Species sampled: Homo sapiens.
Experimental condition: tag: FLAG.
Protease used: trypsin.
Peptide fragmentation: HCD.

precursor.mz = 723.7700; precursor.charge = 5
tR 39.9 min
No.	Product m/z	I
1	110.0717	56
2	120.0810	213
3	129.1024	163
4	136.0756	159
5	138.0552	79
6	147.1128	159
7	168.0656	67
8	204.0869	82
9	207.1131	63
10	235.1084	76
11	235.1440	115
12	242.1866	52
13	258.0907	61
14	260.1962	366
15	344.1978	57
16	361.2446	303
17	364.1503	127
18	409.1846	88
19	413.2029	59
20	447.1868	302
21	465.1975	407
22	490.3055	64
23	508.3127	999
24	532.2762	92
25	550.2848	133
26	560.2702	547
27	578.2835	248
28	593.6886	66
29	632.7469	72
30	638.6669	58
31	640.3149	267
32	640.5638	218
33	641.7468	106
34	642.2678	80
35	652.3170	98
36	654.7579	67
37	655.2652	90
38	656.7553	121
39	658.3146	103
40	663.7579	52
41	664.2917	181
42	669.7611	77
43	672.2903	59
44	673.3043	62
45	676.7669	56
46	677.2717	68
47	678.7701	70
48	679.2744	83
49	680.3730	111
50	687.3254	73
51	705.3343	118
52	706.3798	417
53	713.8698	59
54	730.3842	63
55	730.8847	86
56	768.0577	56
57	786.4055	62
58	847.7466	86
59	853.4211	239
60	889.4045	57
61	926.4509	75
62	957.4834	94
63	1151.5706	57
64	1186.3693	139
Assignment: GALTGGTEVSALPC[Carbamidomethyl]TTNAPGNGKPVGSPHVVTSHQSK via the M+1 peak, possible, 40% / GALTGGTEVSALPC[Carbamidomethyl]TTNAPGN[Deamidated]GKPVGSPHVVTSHQSK, unlikely, 15% / something unlisted, possible, 45%
The 1 Da shift has two readings: isotope or deamidation.
Ions assigned, taking the likeliest candidate: [(147.1128, "y1"), (730.3842, "y14^2+"), (687.3254, "b8"), (786.4055, "b9"), (129.1024, "y1-H2O"), (344.1978, "y3-H2O"), (926.4509, "b11-H2O"), (110.0717, "immonium H"), (730.8847, "y14^2+ iso1")]